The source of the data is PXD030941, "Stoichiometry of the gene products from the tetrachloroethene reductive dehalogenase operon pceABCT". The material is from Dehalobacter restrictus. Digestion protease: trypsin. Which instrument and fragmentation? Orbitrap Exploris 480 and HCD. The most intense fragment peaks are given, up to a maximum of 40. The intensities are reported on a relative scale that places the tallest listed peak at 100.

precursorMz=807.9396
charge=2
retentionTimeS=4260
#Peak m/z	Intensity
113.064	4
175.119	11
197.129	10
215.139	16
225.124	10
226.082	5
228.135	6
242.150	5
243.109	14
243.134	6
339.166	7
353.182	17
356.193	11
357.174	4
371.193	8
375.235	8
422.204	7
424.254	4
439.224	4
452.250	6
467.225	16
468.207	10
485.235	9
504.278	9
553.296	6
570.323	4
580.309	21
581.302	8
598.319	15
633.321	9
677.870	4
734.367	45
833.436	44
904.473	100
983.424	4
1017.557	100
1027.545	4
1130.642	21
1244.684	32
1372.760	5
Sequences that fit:
* ELQNLLAVTEESLR (high, 99%)
Precursor mass error: +1.4 ppm
Intensity explained: 88%
Cleavages seen: 11 of 13
Protein: Methionine aminopeptidase (map, A0A857DEH7)
Residues: 118-131
Organism: Dehalobacter restrictus
Precursor neutral mass: 1613.865 Da
Stretches of unproven order: E1-L2, S12-L13
Labelled peaks:
y(9)+: 1017.557
y(8)+: 904.473
y(6)+: 734.367
y(7)+: 833.436
y(11)+: 1244.684
y(10)+: 1130.642
b(5)-H2O+: 580.309
b(3)-H2O+: 353.182
b(4)-H2O+: 467.225
a(2)+: 215.139
b(5)+: 598.319
internal QN: 243.109
internal LQN: 356.193
y(1)+: 175.119
b(4)-NH3+: 468.207
b(2)-H2O+: 225.124
y(5)+: 633.321
y(4)+: 504.278
b(4)+: 485.235
b(3)+: 371.193
y(3)+: 375.235
b(2)+: 243.134
internal NL: 228.135
internal LQ: 242.150
a(5)+: 570.323
y(12)-H2O++: 677.870